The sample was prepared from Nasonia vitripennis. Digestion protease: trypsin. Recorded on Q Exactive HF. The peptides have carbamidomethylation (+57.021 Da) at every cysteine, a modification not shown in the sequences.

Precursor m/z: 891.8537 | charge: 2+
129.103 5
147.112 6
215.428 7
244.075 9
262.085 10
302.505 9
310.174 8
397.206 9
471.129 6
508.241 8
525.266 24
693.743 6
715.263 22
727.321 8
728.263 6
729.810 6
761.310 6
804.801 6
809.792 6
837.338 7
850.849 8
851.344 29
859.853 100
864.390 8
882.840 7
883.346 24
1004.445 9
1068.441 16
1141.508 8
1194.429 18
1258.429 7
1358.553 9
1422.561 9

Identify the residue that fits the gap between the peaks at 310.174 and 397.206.
A difference of 87.032 is observed; it matches serine (S), residue mass 87.032.

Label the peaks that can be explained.
y1: 147.112
y2: 310.174
y3: 397.206
y4: 525.266
y6: 727.321
y7: 864.390
y9: 1068.441
y12: 1422.561
y13++: 761.310
b2: 262.085
b6: 715.263
b11: 1258.429
b12++: 693.743
y1-H2O: 129.103
y4-NH3: 508.241
y9-CH4SO: 1004.445
y12-CH4SO: 1358.553
b2-H2O: 244.075
b11-CH4SO: 1194.429
b13-H2O++: 728.263
b14-H2O++: 809.792
precursor-CH4SO++: 859.853
precursor-H2O++: 882.840
precursor-NH3++: 883.346

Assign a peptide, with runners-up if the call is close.
#1 CTVGCHGM(ox)HSDQSYK - firm, 99%

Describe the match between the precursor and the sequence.
A theoretical m/z of 891.8533 puts the error at +0.5 ppm.

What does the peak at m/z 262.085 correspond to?
At m/z 262.085: b2, corresponding to the first 2 residues (CT), charge 1+.

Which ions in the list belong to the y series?
y1, y2, y3, y4, y6, y7, y9, y12 and y13.